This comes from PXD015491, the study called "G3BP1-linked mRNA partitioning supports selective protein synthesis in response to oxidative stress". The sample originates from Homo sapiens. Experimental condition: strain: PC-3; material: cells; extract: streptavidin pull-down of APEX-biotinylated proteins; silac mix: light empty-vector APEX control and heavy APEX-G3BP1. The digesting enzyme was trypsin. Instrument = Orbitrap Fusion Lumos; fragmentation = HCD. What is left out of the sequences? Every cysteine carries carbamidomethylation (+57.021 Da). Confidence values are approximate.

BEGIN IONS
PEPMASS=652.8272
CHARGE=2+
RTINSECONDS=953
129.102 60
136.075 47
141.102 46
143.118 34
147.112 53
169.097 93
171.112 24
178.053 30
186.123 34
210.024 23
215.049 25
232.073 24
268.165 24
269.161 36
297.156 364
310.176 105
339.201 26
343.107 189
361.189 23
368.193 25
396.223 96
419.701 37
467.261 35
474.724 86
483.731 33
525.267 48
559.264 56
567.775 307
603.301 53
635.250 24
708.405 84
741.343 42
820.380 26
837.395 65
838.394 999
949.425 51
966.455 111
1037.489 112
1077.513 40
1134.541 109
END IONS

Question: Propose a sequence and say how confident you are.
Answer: VAPAQPSEEGPGR[Label:13C(6)15N(4)]
Chance of being right: 0.99
Could also be: n/a

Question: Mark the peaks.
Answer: 141.102 -> internal AP-CO; 143.118 -> a2; 169.097 -> internal AP; 171.112 -> b2; 268.165 -> b3; 297.156 -> internal PAQ; 339.201 -> b4; 368.193 -> internal APAQ; 396.223 -> y4; 419.701 -> y8^2+; 467.261 -> b5; 474.724 -> y9-H2O^2+; 483.731 -> y9^2+; 525.267 -> y5; 559.264 -> y11-NH3^2+; 567.775 -> y11^2+; 603.301 -> y12^2+; 741.343 -> y7; 820.380 -> y8-H2O; 838.394 -> y8; 949.425 -> b10-NH3; 966.455 -> b10; 1037.489 -> y10; 1134.541 -> y11

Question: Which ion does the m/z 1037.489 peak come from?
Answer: What appears at m/z 1037.489 is y10, namely the last 10 residues (AQPSEEGPGR), charge 1+.

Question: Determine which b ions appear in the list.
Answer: b2, b3, b4, b5 and b10.